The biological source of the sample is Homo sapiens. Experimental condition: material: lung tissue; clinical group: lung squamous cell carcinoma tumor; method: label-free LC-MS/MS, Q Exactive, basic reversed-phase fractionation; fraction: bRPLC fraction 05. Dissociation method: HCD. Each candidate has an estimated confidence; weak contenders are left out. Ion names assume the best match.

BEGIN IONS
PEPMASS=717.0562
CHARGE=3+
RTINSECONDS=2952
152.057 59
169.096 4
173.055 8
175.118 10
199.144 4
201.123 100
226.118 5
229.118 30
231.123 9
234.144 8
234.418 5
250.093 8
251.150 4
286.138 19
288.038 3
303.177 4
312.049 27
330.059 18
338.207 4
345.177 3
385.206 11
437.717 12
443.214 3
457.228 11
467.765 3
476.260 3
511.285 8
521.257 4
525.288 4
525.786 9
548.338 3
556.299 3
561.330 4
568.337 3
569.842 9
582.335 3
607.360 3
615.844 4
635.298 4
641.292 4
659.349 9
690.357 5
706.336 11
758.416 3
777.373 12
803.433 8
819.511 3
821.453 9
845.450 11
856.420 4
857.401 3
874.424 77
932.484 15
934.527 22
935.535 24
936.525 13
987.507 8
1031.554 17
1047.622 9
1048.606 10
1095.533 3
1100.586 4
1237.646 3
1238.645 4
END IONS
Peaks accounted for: 169.096: int(PA), 201.123: a(2), 229.118: b(2), 234.144: y(2), 251.150: int(HL), 345.177: y(3)-H2O, 437.717: y(9)++, 443.214: int(DVLD), 457.228: b(4), 521.257: y(5), 525.288: b(9)++, 556.299: b(5), 635.298: y(6), 706.336: y(7), 777.373: y(8), 856.420: y(9)-H2O, 857.401: y(9)-NH3, 874.424: y(9), 987.507: y(10), 1031.554: b(9)-H2O, 1100.586: y(11), 1237.646: y(12)
Proposed peptide: DILDVLDKHLIPAANTGESK
Probability correct: 99%
Calculated mass: 2148.1426 Da | Precursor mass error: +1.9 ppm | Explained intensity: 45% | Bond coverage: 12 of 19 | From protein: 14-3-3 protein epsilon (YWHAE, P62258) | Location: 99-118 | Protein's organism: Homo sapiens | Measured neutral mass: 2148.147 Da